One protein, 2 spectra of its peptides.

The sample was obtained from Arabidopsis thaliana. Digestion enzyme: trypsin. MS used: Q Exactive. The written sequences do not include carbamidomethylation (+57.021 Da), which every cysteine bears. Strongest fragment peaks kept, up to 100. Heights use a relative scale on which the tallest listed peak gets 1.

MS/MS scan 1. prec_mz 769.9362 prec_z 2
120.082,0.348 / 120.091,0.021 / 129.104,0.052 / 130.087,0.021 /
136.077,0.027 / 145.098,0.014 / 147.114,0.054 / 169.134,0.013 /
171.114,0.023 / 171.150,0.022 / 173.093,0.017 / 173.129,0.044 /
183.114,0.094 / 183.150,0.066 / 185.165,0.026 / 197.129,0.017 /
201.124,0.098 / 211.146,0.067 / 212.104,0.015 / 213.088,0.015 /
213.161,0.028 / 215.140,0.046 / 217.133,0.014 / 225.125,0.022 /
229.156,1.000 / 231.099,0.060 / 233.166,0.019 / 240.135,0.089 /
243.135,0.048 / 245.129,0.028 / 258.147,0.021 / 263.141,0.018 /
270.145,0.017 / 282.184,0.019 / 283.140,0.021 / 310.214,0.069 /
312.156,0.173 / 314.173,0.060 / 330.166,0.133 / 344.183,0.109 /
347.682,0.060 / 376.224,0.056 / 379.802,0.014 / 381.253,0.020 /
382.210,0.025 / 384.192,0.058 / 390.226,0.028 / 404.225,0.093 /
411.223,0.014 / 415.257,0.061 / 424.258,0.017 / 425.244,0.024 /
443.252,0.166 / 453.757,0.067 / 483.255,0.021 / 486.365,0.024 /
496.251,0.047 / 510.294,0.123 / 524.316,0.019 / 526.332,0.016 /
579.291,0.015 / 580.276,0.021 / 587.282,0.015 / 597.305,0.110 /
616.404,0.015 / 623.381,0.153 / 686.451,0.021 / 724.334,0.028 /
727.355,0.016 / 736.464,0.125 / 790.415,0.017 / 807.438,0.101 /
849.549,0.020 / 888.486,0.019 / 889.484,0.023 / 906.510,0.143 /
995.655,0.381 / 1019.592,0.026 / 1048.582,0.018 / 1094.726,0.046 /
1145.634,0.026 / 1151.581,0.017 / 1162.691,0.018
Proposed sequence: TPNAVNPLVLGSFPL
Confidence: 0.99
Explained peaks:
* 229.156 = y2
* 376.224 = y3
* 384.192 = b4
* 483.255 = b5
* 597.305 = b6
* 807.438 = b8
* 906.510 = b9
* 1019.592 = b10
* 211.146 = y2-H2O
* 579.291 = b6-H2O
* 580.276 = b6-NH3
* 790.415 = b8-NH3
* 888.486 = b9-H2O
* 889.484 = b9-NH3
* 1145.634 = b12-H2O
* 171.114 = a2
* 240.135 = int LGS-H2O
* 258.147 = int LGS
* 283.140 = int PNA
* 310.214 = int PLV
* 382.210 = int PNAV
* 424.258 = int VNPL
* 496.251 = int PNAVN
* 120.082 = imm F

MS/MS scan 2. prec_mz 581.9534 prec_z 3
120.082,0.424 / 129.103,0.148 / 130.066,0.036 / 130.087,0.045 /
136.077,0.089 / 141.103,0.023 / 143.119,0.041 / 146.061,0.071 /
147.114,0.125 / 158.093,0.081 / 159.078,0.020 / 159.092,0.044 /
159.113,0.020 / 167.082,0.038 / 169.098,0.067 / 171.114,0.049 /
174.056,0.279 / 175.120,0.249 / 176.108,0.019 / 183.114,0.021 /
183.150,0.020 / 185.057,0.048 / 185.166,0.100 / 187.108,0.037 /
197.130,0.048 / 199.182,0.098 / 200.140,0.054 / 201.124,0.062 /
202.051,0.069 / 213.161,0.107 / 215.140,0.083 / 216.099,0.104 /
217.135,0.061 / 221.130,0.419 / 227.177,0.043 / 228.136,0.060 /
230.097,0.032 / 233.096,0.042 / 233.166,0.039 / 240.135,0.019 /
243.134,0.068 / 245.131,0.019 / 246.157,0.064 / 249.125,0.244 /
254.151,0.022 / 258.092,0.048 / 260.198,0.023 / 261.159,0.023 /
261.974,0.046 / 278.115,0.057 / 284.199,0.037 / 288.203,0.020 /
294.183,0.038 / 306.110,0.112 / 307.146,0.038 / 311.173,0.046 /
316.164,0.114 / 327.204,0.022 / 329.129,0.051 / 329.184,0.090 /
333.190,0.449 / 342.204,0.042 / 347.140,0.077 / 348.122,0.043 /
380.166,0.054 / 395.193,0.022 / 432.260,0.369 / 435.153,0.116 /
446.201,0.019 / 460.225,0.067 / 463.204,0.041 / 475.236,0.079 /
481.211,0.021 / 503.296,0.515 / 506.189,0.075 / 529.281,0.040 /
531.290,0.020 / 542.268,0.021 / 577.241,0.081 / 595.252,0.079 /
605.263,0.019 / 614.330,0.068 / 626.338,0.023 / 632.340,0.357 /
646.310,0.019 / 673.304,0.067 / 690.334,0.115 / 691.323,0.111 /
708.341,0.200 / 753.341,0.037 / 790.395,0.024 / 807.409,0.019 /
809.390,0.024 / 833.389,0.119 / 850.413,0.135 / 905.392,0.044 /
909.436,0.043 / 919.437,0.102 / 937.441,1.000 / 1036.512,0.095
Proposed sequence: TFMTNLVSW(diox)EAVSAR
Confidence: 0.90
Explained peaks:
* 175.120 = y1
* 246.157 = y2
* 333.190 = y3
* 432.260 = y4
* 503.296 = y5
* 632.340 = y6
* 850.413 = y7
* 937.441 = y8
* 1036.512 = y9
* 249.125 = b2
* 380.166 = b3
* 481.211 = b4
* 595.252 = b5
* 708.341 = b6
* 807.409 = b7
* 158.093 = y1-NH3
* 316.164 = y3-NH3
* 614.330 = y6-H2O
* 833.389 = y7-NH3
* 919.437 = y8-H2O
* 460.225 = y8-H2O(2+)
* 463.204 = b4-H2O
* 577.241 = b5-H2O
* 690.334 = b6-H2O
* 691.323 = b6-NH3
* 221.130 = a2
* 143.119 = int AV-CO
* 159.078 = int SA
* 159.113 = int VS-CO
* 169.098 = int VS-H2O
* 171.114 = int AV
* 185.166 = int LV-CO
* 187.108 = int VS
* 200.140 = int NL-CO
* 213.161 = int LV
* 216.099 = int TN
* 228.136 = int NL
* 233.096 = int MT
* 278.115 = int SW(diox)-CO
* 306.110 = int SW(diox)
* 311.173 = int TNL-H2O
* 327.204 = int NLV
* 329.129 = int MTN-H2O
* 329.184 = int TNL
* 347.140 = int MTN
* 348.122 = int W(diox)E
* 435.153 = int SW(diox)E
* 506.189 = int SW(diox)EA
* 120.082 = imm F
* 159.092 = imm W

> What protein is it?
Superoxide dismutase [Fe] 1, chloroplastic (FSD1, P21276).

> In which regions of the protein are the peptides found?
TPNAVNPLVLGSFPL (151-165), TFMTNLVSWEAVSAR (189-203).

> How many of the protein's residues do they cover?
30 out of 212 residues (14%).